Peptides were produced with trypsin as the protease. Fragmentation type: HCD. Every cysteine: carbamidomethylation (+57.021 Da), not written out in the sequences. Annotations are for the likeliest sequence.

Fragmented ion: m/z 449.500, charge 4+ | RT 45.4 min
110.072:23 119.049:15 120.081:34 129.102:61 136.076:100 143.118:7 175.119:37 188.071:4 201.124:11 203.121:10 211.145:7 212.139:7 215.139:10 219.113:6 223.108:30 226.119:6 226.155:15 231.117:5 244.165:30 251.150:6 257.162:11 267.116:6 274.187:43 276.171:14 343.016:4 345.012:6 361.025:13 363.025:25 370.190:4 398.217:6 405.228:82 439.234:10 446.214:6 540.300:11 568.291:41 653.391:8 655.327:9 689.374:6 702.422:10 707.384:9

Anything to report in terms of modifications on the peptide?
No.

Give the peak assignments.
y1: 175.119
y2: 274.187
y3: 405.228
y4: 568.291
y5: 655.327
b2: 276.171
b3: 439.234
y2-NH3: 257.162
IS internal: 201.124
MV-CO internal: 203.121
PK internal: 226.155
MV internal: 231.117
PKLISY internal: 702.422
imm(F): 120.081
imm(Y): 136.076

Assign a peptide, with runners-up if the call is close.
FKYPKLISYSYMVR - highly likely

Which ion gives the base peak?
m/z 136.076 is labelled imm(Y), which refers to the immonium ion of tyrosine.

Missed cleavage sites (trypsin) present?
Yes, 2: after K2 and K5.